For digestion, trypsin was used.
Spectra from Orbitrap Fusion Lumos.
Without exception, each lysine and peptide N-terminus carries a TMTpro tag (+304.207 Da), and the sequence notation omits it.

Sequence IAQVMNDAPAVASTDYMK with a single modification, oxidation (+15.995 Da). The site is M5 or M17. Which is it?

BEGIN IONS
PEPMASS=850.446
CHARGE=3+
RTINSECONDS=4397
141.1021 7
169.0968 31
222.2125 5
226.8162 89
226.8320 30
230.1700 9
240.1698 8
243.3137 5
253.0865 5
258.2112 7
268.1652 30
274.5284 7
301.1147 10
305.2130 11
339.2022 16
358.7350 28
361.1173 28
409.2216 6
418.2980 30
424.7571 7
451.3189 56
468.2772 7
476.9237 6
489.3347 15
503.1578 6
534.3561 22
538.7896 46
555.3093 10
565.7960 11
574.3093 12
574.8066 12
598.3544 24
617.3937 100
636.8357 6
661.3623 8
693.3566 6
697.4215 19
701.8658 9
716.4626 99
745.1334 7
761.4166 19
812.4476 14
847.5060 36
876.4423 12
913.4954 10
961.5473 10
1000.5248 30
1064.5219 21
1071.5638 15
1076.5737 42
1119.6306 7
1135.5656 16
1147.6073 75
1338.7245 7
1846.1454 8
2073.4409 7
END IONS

Checked against b5 at 847.5060, b7 at 1076.5737 and b8 at 1147.6073: M17 fits, no fit for M5. The modification is located at M17, i.e. IAQVMNDAPAVASTDYM[Oxidation]K.

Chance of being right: 0.99
Matched peaks: 141.1021 internal AP-CO, 169.0968 internal AP, 268.1652 internal PAV, 301.1147 internal NDA, 305.2130 cleaved tag, 339.2022 internal APAV, 361.1173 internal MND, 418.2980 b1, 451.3189 y1, 489.3347 b2, 534.3561 y2-CH4SO, 598.3544 y2, 617.3937 b3, 693.3566 y10-NH3 2+, 697.4215 y3-CH4SO, 701.8658 y10 2+, 716.4626 b4, 761.4166 y3, 812.4476 y4-CH4SO, 847.5060 b5, 876.4423 y4, 913.4954 y5-CH4SO, 961.5473 b6, 1000.5248 y6-CH4SO, 1064.5219 y6, 1071.5638 y7-CH4SO, 1076.5737 b7, 1135.5656 y7, 1147.6073 b8, 1338.7245 y10-CH4SO